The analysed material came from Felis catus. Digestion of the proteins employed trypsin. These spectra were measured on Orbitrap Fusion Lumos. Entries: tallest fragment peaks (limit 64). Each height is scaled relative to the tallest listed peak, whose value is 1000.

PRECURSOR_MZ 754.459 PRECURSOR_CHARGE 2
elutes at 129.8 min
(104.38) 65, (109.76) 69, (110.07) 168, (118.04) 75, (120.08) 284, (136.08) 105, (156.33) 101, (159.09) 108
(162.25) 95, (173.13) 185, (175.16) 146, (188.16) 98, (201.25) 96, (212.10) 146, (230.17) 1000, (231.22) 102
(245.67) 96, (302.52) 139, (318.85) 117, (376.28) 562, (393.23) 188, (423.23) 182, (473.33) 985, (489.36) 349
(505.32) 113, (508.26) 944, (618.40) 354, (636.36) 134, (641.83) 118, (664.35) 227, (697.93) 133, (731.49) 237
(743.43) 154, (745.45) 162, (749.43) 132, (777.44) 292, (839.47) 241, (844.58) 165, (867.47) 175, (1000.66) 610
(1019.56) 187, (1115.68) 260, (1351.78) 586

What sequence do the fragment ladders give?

Precursor m/z 754.459, charge 2+, neutral mass 1506.903 Da.

The y ladder begins at 19.018 (water plus a proton) and is read from the C-terminus:
y1 376.28: +357.26 = K(+229.16)
y2 489.36: +113.08 = L/I
y3 618.40: +129.04 = E
y4 731.49: +113.09 = L/I
y5 844.58: +113.09 = L/I
y7 1000.66: +156.08 = a mass that would fit G + V
y8 1115.68: +115.02 = a gap consistent with D
From the last y ion to the whole peptide (MH+): 392.23 = Y with the terminal +229.16

From the N-terminus, the b series, with one proton (1.007) as its origin:
b1 393.23: +392.22 = Y with the terminal +229.16
b2 508.26: +115.03 = a gap consistent with D
b? 664.35: +156.09 = a mass that would fit R, or G + V
b? 777.44: +113.09 = L/I
b? 1019.56: +242.12 = a mass that would fit E + L/I, or N + Q
Remainder from the last b ion to MH+ minus water: 470.34 = a mass that would fit K(+229.16) + L/I

From these steps alone: (+229.16)-Y{115.03}{156.09}LLELK(+229.16). Read L as L or I.

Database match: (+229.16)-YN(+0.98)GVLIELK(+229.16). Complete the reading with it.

- N(+0.98): calculated 115.027, observed 115.03
- GV: calculated 156.090, observed 156.09
The peptide's calculated mass is 1506.906 Da.

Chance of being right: 0.99
Ions assigned:
- y(1), 376.28
- y(2), 489.36
- y(3), 618.40
- y(4), 731.49
- y(5), 844.58
- y(7), 1000.66
- y(8), 1115.68
- b(1), 393.23
- b(2), 508.26
- b(4), 664.35
- b(5), 777.44
- b(7), 1019.56
- a(4), 636.36
- p-H2O²⁺, 745.45
- Imm-Y, 136.08
- intact tag, 230.17